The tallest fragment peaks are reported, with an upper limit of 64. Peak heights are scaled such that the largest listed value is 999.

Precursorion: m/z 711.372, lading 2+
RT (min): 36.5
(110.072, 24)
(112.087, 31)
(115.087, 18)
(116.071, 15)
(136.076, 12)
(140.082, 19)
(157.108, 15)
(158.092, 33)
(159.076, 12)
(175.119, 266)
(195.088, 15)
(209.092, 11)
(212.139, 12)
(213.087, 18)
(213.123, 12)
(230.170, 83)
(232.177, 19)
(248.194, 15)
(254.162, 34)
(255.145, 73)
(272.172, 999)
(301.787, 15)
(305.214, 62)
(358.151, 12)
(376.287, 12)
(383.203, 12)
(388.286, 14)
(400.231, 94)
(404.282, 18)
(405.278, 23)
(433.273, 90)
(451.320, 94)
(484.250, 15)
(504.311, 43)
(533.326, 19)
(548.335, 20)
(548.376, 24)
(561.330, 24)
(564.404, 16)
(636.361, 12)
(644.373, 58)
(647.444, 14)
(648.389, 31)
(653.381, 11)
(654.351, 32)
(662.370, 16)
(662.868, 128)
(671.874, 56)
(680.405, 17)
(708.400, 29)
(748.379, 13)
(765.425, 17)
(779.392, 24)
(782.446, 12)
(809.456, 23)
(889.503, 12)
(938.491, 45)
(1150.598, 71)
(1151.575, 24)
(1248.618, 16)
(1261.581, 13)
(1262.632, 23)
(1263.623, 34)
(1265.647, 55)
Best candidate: (tmtpro)-QAGFTEPDPR
Confidence in the match: high
Modifications: a TMTpro tag on the N-terminus
Elemental formula: C56[13C]7H97N15[15N]2O20
Calculated mass: 1420.7271 Da
Share of listed intensity explained: 58%
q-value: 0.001
Marked peaks:
112.087	imm(R-NH3)
157.108	y1-H2O+
158.092	y1-NH3+
175.119	y1+
213.087	PD internal
254.162	y2-H2O+
255.145	y2-NH3+
272.172	y2+
305.214	intact tag
405.278	a1+
433.273	b1+
484.250	y4+
504.311	b2+
561.330	b3+
680.405	a4+
708.400	b4+
938.491	b6+

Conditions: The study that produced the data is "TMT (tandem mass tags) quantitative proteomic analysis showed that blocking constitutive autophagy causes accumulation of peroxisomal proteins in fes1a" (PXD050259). The material is from Arabidopsis thaliana. Protein digestion was performed with trypsin. Data were collected with HCD fragmentation on Q Exactive HF.